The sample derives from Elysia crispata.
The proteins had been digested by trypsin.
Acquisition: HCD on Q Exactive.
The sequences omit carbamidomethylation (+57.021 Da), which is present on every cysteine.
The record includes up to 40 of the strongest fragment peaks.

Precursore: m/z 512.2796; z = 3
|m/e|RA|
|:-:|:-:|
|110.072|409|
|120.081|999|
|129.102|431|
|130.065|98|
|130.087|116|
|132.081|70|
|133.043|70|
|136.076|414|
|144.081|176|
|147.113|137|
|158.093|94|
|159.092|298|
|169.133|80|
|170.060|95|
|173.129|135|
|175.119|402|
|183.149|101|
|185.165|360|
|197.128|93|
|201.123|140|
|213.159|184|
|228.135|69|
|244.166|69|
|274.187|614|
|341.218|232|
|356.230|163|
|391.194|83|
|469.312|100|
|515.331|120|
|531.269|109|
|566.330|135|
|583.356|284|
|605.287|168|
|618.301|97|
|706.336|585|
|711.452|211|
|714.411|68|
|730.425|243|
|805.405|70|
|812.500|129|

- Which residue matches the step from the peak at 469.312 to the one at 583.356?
  Gap 114.044: asparagine (N), residue mass 114.043.

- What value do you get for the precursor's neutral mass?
  1533.817 Da, obtained as 3 × (m/z − 1.00728).

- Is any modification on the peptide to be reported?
  No.

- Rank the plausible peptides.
  KGVAINFVTSEDVR
Est. probability: 0.99

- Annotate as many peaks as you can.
  120.081 -> imm. F, 158.093 -> y1-NH3, 173.129 -> int VT-CO, 175.119 -> y1, 201.123 -> int VT, 228.135 -> int IN, 274.187 -> y2, 341.218 -> int GVAI, 356.230 -> b4, 469.312 -> b5, 566.330 -> b6-NH3, 583.356 -> b6, 605.287 -> y5, 706.336 -> y6, 730.425 -> b7, 805.405 -> y7